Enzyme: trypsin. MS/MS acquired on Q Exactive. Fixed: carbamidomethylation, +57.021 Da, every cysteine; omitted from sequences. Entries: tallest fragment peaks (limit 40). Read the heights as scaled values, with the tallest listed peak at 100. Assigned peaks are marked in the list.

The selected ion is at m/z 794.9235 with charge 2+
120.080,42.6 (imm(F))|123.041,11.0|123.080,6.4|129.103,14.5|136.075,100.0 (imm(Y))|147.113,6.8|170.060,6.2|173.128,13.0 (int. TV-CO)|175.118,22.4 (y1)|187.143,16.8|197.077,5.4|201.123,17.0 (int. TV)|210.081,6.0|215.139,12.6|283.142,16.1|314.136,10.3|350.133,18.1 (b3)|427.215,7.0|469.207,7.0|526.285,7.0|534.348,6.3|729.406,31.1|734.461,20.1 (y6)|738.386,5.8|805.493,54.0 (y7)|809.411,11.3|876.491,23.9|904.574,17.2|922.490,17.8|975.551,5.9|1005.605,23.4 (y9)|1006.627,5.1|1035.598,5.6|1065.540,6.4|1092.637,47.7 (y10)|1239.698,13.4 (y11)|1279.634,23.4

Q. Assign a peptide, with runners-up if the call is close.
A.
  ADYFSTVATVVFLR, probability 99%